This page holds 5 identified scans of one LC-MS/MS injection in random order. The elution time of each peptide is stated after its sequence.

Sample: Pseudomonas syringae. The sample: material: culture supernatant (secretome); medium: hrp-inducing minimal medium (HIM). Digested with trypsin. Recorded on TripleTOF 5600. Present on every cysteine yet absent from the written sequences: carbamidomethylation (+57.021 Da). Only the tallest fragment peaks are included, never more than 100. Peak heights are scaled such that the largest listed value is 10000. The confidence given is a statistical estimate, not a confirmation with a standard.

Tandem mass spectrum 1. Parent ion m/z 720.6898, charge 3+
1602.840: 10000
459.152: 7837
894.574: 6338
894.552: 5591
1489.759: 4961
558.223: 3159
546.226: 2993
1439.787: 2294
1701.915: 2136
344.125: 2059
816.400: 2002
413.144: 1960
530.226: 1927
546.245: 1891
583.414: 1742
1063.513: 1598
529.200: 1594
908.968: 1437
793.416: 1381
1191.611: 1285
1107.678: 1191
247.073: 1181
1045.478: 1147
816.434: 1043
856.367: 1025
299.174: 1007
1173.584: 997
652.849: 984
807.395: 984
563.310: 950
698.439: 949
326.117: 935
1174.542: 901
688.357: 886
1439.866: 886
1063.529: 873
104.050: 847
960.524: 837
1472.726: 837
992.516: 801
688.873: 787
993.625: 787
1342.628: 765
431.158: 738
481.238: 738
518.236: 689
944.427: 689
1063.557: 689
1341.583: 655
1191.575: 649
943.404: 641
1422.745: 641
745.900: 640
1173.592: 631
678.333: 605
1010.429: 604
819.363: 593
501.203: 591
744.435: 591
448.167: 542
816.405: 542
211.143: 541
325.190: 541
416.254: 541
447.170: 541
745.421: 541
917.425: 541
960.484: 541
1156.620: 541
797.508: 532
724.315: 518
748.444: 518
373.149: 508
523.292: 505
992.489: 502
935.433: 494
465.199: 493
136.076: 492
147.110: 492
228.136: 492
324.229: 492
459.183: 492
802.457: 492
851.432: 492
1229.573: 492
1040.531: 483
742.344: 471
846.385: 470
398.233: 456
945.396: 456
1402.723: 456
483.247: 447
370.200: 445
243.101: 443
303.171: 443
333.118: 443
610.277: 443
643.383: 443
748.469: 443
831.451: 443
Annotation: 147.110 = y1 +K, 563.310 = y5, 678.333 = y6 +D, 807.395 = y7 +E, 992.489 = y9 +GK, 1063.529 = y10 +A, 1191.611 = y11 +Q, 652.849 = y12++ +I, 688.357 = y13++ +A, 1489.759 = y14 +N, 1602.840 = y15 +L, 1701.915 = y16 +V, 908.968 = y17++ +D, 344.125 = b3 +[Gln->pyro-Glu]-QTM, 459.152 = b4 +D, 558.223 = b5 +V, 856.367 = b8 +LNA, 1173.584 = y11-H2O, 1174.542 = y11-NH3, 1472.726 = y14-NH3, 793.416 = y15-NH3++, 326.117 = b3-H2O, 431.158 = a4, 530.226 = a5, 104.050 = immonium M
ID: [Gln->pyro-Glu]-QTMDVLNAIQAGKEDSSNKK [99%]
Recorded at 13.8 min

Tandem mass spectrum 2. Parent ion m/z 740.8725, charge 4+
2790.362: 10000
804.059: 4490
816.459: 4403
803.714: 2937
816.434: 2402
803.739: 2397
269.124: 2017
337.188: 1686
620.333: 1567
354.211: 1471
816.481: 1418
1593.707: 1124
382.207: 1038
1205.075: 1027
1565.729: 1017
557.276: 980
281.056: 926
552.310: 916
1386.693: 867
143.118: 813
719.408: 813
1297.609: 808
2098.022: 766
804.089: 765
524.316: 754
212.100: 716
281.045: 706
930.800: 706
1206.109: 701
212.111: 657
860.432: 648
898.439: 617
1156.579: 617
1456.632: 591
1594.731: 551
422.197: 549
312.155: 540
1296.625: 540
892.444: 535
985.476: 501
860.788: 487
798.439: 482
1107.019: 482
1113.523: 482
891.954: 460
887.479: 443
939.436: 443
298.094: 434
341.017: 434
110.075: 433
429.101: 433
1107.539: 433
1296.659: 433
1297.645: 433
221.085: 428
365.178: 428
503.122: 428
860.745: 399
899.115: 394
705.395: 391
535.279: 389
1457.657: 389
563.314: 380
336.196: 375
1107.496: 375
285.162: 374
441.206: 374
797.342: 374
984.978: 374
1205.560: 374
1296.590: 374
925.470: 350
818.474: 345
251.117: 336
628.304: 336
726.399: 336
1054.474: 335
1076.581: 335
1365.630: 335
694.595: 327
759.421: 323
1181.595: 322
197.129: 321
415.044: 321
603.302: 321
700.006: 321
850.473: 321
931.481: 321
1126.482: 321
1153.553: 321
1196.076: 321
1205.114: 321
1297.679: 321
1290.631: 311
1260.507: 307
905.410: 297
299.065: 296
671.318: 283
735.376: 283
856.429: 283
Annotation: 563.314 = y5, 620.333 = y6 +G, 719.408 = y7 +V, 816.459 = y8 +P, 557.276 = y10++ +CH, 891.954 = y16++, 984.978 = y17++ +W, 2098.022 = y18 +E, 700.006 = y18+++, 1107.019 = y19++ +D, 1156.579 = y20++ +V, 1205.075 = y21++ +P, 803.714 = y21+++, 860.432 = y23+++ +GL, 898.439 = y24+++ +N, 2790.362 = y25 +P, 930.800 = y25+++, 382.207 = b4, 552.310 = b6 +GL, 603.302 = y6-NH3, 798.439 = y8-H2O, 1196.076 = y21-H2O++, 1386.693 = y25-H2O++, 365.178 = b4-NH3, 422.197 = b5-NH3, 535.279 = b6-NH3, 143.118 = a2, 354.211 = a4, 524.316 = a6, 197.129 = int. PV, 212.100 = int. PN, 269.124 = int. PNG, 298.094 = int. CH, 312.155 = int. PVD, 985.476 = y17++ isotope
ID: GLPNGLPVDEWGIRVEDCHPVGSSITR [99%]
Recorded at 15.9 min

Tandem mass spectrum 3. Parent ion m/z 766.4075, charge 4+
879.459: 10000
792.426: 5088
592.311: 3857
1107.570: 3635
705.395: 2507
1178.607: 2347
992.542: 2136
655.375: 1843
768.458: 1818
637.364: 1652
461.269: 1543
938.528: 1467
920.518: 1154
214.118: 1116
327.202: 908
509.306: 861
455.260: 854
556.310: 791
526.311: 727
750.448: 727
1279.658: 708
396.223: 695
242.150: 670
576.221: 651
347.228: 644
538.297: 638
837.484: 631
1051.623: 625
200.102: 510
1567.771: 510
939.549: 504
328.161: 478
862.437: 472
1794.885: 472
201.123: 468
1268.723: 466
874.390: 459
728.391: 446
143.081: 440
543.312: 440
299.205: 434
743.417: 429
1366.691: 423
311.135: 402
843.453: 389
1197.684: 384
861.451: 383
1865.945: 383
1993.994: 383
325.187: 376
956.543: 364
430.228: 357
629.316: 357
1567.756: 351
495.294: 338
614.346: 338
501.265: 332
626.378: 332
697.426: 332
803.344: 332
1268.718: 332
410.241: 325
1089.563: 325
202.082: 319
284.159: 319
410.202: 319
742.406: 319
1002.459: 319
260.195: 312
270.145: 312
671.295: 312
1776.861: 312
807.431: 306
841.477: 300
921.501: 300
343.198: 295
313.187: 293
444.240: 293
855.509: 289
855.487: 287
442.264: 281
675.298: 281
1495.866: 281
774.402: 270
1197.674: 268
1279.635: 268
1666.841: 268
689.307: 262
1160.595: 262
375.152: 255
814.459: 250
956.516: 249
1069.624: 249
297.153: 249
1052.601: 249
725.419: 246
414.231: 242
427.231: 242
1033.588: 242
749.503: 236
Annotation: 260.195 = y2 +LK, 347.228 = y3 +S, 461.269 = y4 +N, 1366.691 = y13, 1567.756 = y15 +SN, 1666.841 = y16 +V, 1794.885 = y17 +Q, 1865.945 = y18 +A, 1993.994 = y19 +Q, 143.081 = b2 +AA, 214.118 = b3 +A, 327.202 = b4 +L, 455.260 = b5 +Q, 556.310 = b6 +T, 655.375 = b7 +V, 768.458 = b8 +L, 855.487 = b9 +S, 956.543 = b10 +T, 1069.624 = b11 +L, 1197.684 = b12 +Q, 1268.723 = b13 +A, 1495.866 = b15 +QV, 444.240 = y4-NH3, 1776.861 = y17-H2O, 538.297 = b6-H2O, 637.364 = b7-H2O, 750.448 = b8-H2O, 837.484 = b9-H2O, 938.528 = b10-H2O, 1051.623 = b11-H2O, 1052.601 = b11-NH3, 299.205 = a4, 313.187 = int. ALQ, 325.187 = int. LQT-H2O, 328.161 = int. QAQ, 343.198 = int. LQT, 414.231 = int. ALQT, 427.231 = int. QAQV, 430.228 = int. STLQ, 442.264 = int. LQTV
ID: AAALQTVLSTLQAQVSNATADLSSLM[Oxidation]NSLK [99%]
Recorded at 28.9 min

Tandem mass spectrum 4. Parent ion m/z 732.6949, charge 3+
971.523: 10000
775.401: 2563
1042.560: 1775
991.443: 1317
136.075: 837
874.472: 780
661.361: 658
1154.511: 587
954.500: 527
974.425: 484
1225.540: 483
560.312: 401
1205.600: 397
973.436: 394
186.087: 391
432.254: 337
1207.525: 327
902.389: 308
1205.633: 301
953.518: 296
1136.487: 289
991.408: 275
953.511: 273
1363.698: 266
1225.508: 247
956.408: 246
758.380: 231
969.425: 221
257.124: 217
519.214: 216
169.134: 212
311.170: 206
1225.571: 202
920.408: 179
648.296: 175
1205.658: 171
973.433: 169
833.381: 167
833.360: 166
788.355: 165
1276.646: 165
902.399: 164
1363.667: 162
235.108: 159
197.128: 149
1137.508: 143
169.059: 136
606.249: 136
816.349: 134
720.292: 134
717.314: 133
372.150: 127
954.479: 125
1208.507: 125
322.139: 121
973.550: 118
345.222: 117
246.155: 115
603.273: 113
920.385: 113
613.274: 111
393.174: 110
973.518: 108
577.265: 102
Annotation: 246.155 = y2 +AR, 345.222 = y3 +V, 432.254 = y4 +S, 560.312 = y5 +Q, 661.361 = y6 +T, 775.401 = y7 +N, 874.472 = y8 +V, 971.523 = y9 +P, 1042.560 = y10 +A, 1205.633 = y11 +Y, 1276.646 = y12 +A, 1363.698 = y13 +S, 186.087 = b2 +GQ, 257.124 = b3 +A, 372.150 = b4 +D, 519.214 = b5 +F, 606.249 = b6 +S, 720.292 = b7 +N, 833.381 = b8 +L, 920.408 = b9 +S, 991.443 = b10 +A, 1154.511 = b11 +Y, 1225.540 = b12 +A, 758.380 = y7-NH3, 953.518 = y9-H2O, 954.500 = y9-NH3, 169.059 = b2-NH3, 816.349 = b8-NH3, 902.399 = b9-H2O, 973.436 = b10-H2O, 974.425 = b10-NH3, 1136.487 = b11-H2O, 1207.525 = b12-H2O, 1208.507 = b12-NH3, 169.134 = int. PV-CO, 197.128 = int. PV, 235.108 = int. FS, 311.170 = int. PVN, 322.139 = int. SAY, 393.174 = int. SAYA, 136.075 = immonium Y
ID: GQADFSNLSAYAPVNTQSVAR [99%]
Recorded at 14.6 min

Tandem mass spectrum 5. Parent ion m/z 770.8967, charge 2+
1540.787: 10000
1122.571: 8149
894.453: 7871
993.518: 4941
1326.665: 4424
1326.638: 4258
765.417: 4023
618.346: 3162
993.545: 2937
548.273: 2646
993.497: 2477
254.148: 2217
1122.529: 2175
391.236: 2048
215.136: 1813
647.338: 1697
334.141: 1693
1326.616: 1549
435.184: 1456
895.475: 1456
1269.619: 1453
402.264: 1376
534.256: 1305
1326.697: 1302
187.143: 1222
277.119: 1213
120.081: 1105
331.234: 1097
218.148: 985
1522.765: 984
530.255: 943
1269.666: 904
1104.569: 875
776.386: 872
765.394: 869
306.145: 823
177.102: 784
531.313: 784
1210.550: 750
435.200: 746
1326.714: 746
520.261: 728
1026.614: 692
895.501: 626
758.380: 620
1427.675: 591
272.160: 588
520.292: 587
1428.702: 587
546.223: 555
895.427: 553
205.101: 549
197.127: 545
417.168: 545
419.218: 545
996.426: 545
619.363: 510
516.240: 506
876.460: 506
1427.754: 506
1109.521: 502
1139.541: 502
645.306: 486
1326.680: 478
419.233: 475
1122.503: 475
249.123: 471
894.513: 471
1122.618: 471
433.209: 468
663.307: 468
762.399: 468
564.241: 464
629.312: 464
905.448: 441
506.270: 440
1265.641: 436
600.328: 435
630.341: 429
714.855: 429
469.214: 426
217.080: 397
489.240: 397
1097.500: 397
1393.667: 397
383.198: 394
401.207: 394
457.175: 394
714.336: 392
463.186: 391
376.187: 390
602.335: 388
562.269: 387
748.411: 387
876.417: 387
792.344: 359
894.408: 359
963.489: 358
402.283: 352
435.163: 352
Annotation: 218.148 = y2 +AK, 331.234 = y3 +L, 402.264 = y4 +A, 531.313 = y5 +E, 618.346 = y6 +S, 765.417 = y7 +F, 894.453 = y8 +E, 993.518 = y9 +V, 1122.571 = y10 +E, 1269.619 = y11 +F, 1326.665 = y12 +G, 215.136 = b2 +LT, 272.160 = b3 +G, 419.233 = b4 +F, 548.273 = b5 +E, 647.338 = b6 +V, 776.386 = b7 +E, 1139.541 = b10 +FSE, 1210.550 = b11 +A, 600.328 = y6-H2O, 876.460 = y8-H2O, 1104.569 = y10-H2O, 197.127 = b2-H2O, 254.148 = b3-H2O, 530.255 = b5-H2O, 758.380 = b7-H2O, 905.448 = b8-H2O, 187.143 = a2, 391.236 = a4, 762.399 = prec-NH3++, 1540.787 = prec, 217.080 = int. SE, 249.123 = int. FE-CO, 277.119 = int. FE, 306.145 = int. TGF, 334.141 = int. GFE, 376.187 = int. FEV, 433.209 = int. GFEV, 435.184 = int. TGFE, 120.081 = immonium F
ID: LTGFEVEFSEALAK [99%]
Recorded at 17.4 min